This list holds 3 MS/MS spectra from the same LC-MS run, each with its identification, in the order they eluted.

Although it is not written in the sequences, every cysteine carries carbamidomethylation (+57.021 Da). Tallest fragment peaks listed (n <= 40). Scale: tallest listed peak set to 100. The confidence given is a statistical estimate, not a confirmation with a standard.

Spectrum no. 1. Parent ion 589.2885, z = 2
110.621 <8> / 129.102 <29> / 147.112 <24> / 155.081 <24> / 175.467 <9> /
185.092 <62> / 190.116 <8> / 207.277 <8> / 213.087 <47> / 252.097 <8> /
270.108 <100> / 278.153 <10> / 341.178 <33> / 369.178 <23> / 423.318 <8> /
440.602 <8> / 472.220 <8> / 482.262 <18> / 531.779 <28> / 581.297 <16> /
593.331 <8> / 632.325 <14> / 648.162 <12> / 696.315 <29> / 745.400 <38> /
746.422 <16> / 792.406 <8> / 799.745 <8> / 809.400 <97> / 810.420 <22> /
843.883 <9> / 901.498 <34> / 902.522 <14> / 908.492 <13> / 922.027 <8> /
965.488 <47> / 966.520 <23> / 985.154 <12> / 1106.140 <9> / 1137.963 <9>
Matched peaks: 147.112 y1, 278.153 y2, 696.315 y5, 809.400 y6, 965.488 y8, 531.779 y9²⁺, 213.087 b2, 270.108 b3, 369.178 b4, 482.262 b5, 129.102 y1-H2O, 745.400 y6-CH4SO, 252.097 b3-H2O, 185.092 a2, 341.178 a4, 155.081 int PG
Ranking: {"DPGVLDRM(+15.99)MK": 0.85, "DPGVLDRMM(+15.99)K": 0.10}
Explained intensity: 68%
Residues whose order the peaks leave open: D6-M8

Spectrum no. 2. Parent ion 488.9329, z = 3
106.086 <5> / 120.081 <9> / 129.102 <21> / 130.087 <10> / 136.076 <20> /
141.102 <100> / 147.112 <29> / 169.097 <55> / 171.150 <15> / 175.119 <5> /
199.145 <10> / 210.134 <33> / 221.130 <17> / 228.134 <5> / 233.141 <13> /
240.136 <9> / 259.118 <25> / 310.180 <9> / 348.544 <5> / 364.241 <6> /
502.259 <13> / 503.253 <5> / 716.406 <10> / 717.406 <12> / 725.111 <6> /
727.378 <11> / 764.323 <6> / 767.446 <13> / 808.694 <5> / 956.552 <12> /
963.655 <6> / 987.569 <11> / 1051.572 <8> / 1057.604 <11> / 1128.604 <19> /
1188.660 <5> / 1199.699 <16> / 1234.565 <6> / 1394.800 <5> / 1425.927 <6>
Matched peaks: 147.112 y1, 310.180 y2, 1128.604 y9, 169.097 b2, 129.102 y1-H2O, 130.087 y1-NH3, 141.102 a2, 171.150 int VV-CO, 199.145 int VV, 240.136 int APA, 136.076 Y immonium
Ranking: {"PAPAATYERVVYK": 0.90}
Explained intensity: 51%
Residues whose order the peaks leave open: P1-A2, P3-A4, A5-V11

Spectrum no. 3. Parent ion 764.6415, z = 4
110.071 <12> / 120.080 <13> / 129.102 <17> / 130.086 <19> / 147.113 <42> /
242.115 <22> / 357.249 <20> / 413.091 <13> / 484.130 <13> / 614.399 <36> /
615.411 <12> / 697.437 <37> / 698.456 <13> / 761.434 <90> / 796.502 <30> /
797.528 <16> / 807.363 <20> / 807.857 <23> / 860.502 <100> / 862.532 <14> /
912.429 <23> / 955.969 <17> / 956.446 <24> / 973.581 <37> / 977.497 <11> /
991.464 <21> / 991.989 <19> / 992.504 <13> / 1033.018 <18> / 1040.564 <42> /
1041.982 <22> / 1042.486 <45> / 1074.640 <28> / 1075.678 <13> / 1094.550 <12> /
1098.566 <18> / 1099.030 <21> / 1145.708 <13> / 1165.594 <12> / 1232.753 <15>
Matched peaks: 147.113 y1, 357.249 y3, 614.399 y5, 761.434 y6, 860.502 y7, 973.581 y8, 1074.640 y9, 807.363 b14²⁺, 912.429 b16²⁺, 991.464 b18²⁺, 1041.982 b19²⁺, 129.102 y1-H2O, 130.086 y1-NH3, 697.437 y6-CH4SO, 796.502 y7-CH4SO, 120.080 F immonium, 1042.486 b19²⁺ iso1
Ranking: {"SGNEGREFYMRQTGPISATLVM(+15.99)TRPIK": 0.90}
Explained intensity: 61%
Residues whose order the peaks leave open: S1-G14, P15-I16, S17-A18, T23-R24, P25-I26

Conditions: Source organism: Homo sapiens. Proteins were proteolysed with trypsin. Ion dissociation was performed by HCD.